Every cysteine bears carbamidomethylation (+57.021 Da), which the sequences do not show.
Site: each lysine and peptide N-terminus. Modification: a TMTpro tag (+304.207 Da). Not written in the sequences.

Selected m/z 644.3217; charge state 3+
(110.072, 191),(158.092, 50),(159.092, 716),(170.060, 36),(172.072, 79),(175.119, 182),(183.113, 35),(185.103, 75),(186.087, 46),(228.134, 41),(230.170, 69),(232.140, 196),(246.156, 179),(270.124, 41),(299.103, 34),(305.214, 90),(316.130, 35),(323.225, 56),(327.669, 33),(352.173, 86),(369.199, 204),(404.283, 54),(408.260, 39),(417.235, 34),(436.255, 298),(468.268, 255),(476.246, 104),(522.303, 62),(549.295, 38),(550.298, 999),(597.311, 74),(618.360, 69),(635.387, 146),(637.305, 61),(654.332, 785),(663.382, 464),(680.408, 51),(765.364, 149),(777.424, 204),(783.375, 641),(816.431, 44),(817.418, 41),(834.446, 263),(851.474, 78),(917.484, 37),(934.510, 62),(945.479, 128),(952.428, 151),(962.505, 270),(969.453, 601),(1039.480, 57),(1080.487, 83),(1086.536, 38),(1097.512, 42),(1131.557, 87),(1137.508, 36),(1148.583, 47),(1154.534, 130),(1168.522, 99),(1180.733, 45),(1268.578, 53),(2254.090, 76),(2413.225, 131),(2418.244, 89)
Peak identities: 175.119 is y1, 232.140 is y2, 369.199 is y3, 185.103 is y3²⁺, 468.268 is y4, 597.311 is y5, 654.332 is y6, 327.669 is y6²⁺, 783.375 is y7, 969.453 is y8, 1097.512 is y9, 1154.534 is y10, 1268.578 is y11, 436.255 is b1, 550.298 is b2, 663.382 is b3, 777.424 is b4, 834.446 is b5, 962.505 is b6, 1148.583 is b7, 158.092 is y1-NH3, 352.173 is y3-NH3, 637.305 is y6-NH3, 765.364 is y7-H2O, 952.428 is y8-NH3, 1080.487 is y9-NH3, 1137.508 is y10-NH3, 816.431 is b5-H2O, 817.418 is b5-NH3, 945.479 is b6-NH3, 1131.557 is b7-NH3, 408.260 is a1, 522.303 is a2, 635.387 is a3, 934.510 is a6, 172.072 is int NG, 186.087 is int GQ, 228.134 is int NI, 316.130 is int WE, 110.072 is imm H, 159.092 is imm W, 305.214 is tag ion
Likeliest peptide: MNINGQWEGEVHGR, probability 99%
Modified residues: only the fixed ones | Elemental formula: C76[13C]7H128N24[15N]2O25S | Monoisotopic mass: 1929.9440 Da | Mass error: -0.4 ppm | Intensity explained: 85% | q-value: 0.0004 | Species: Python bivittatus | Measured neutral mass: 1929.943 Da | Residues the ladder does not order: none

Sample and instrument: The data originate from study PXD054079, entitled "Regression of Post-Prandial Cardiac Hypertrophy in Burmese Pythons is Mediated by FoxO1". Species sampled: Python bivittatus. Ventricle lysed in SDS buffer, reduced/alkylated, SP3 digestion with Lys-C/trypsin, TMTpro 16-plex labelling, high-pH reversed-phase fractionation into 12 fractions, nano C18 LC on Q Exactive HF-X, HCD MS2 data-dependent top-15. The sample: material: heart ventricle tissue; mixed: pooled feeding timepoints (TMT multiplex). Digestion: trypsin. Mass spectrometer used: Q Exactive HF-X. Charge deconvolution was applied to those fragments whose charge was readable.